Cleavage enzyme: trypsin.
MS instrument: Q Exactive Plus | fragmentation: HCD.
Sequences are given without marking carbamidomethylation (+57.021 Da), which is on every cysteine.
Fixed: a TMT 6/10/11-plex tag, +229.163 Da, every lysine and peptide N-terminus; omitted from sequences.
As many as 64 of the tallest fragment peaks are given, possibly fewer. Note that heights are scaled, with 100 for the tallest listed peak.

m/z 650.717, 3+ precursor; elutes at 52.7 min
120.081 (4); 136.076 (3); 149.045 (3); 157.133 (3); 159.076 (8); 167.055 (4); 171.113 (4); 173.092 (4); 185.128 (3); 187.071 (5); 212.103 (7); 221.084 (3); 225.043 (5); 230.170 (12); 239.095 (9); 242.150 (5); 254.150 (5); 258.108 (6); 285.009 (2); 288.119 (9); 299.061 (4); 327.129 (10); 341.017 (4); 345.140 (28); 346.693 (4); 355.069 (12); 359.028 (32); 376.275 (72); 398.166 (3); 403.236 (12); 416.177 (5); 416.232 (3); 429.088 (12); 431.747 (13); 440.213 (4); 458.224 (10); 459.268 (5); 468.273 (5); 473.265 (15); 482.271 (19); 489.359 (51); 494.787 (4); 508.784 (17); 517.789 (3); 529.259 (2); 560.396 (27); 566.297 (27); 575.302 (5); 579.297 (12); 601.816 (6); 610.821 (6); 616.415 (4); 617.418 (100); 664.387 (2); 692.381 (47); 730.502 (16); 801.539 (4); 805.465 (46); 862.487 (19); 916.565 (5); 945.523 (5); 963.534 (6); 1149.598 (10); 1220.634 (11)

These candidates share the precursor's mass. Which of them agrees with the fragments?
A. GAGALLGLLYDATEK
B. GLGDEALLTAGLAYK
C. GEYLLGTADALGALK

Candidate C, GEYLLGTADALGALK. The counts of b and y ions that match are 1 for A, 1 for B and 15 for C.

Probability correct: 99%
Ion assignments: 617.418 -> y4 | 376.275 -> y1 | 489.359 -> y2 | 692.381 -> b4 | 805.465 -> b5 | 345.140 -> int GTAD | 560.396 -> y3 | 862.487 -> b6 | 730.502 -> y5 | 230.170 -> whole tag | 579.297 -> b3 | 1220.634 -> b10 | 1149.598 -> b9 | 288.119 -> int TAD | 159.076 -> int GT | 963.534 -> b7 | 258.108 -> int ADA | 945.523 -> b7-18 | 242.150 -> int ALG | 916.565 -> y7 | 187.071 -> int AD | 171.113 -> int LG | 801.539 -> y6 | 173.092 -> int TA | 185.128 -> int AL | 157.133 -> int AL-28 | 416.232 -> b2 | 136.076 -> immonium Y | 664.387 -> a4